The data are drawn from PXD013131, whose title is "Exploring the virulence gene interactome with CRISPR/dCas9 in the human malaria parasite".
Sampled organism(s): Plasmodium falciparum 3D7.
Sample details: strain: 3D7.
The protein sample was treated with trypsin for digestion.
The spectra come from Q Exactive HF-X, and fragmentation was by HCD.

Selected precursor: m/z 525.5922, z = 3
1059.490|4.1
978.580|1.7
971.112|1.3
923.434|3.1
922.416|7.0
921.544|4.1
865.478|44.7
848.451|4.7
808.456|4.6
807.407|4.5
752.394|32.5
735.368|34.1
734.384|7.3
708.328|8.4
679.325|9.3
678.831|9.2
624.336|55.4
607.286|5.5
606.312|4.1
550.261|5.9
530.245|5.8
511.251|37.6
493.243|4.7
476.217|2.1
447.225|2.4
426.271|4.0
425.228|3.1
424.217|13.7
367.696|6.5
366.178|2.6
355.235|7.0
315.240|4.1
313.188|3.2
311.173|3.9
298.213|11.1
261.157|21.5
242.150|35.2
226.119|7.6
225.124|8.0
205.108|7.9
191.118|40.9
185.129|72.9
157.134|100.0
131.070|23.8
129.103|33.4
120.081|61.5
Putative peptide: AFPSLHDVTNMQSK
Est. probability: 99%
Monoisotopic mass: 1573.7559 Da | Explained intensity: 24% | Backbone bonds with an ion: 7 of 13 | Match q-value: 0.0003 | Species: Plasmodium falciparum | Precursor neutral mass: 1573.755 Da
Assignments: 120.08 immonium F | 129.10 y1-H2O | 191.12 a2 | 476.22 y4-NH3 | 493.24 y4 | 530.25 y9^2 | 607.29 y5 | 678.83 y12^2 | 708.33 y6 | 807.41 y7 | 922.42 y8 | 1059.49 y9